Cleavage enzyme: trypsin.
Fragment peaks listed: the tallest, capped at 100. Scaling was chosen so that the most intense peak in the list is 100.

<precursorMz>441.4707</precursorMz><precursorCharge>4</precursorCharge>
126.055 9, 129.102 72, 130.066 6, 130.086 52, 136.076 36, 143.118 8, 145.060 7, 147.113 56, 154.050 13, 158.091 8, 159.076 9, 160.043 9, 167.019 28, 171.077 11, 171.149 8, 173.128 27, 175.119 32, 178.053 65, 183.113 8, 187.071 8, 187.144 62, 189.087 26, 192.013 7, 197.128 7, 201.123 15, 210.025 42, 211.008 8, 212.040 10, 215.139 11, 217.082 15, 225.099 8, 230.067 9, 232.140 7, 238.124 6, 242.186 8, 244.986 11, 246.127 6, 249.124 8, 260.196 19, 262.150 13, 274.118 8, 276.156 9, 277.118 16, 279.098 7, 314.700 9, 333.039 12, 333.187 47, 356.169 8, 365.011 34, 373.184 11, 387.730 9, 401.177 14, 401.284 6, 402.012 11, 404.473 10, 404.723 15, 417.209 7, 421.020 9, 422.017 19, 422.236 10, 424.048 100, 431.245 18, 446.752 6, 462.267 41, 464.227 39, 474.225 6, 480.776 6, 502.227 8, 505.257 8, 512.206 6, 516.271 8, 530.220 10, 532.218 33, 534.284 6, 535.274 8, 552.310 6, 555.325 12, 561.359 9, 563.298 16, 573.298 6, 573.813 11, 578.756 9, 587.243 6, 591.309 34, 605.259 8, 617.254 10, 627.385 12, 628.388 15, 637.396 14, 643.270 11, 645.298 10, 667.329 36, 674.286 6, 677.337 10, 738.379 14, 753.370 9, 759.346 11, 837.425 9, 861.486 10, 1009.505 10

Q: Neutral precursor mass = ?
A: Take the m/z, subtract 1.00728, multiply what remains by 4, and you get 1761.854 Da.

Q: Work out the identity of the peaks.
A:
147.113  y1 +K
260.196  y2 +I
187.144  y3^2 +I
637.396  y5 +TY
387.730  y6^2 +H
861.486  y7 +S
431.245  y7^2
480.776  y8^2 +V
573.813  y10^2 +GE
464.227  y12^3 +EN[Deamidated]
516.271  y13^3 +R
217.082  b2 +SE
373.184  b3 +R
502.227  b4 +E
617.254  b5 +N[Deamidated]
674.286  b6 +G
129.102  y1-18
130.086  y1-17
242.186  y2-18
422.236  y7-18^2
605.259  b11-18^2
189.087  a2
401.177  int(REN[Deamidated])
530.220  int(EREN[Deamidated])
136.076  imm(Y)

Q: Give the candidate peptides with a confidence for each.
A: {"SEREN[Deamidated]GEVSHTYIIK": "99%"}

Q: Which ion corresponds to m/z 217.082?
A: m/z 217.082 is identified as b2, representing the first 2 residues (SE), charge 1+.

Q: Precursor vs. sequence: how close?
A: The computed m/z is 441.4706; the error is therefore +0.2 ppm.

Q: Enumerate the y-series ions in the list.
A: y1, y2, y3, y5, y6, y7, y8, y10, y12 and y13.

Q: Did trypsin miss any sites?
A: The enzyme failed to cut after R3, giving a count of 1.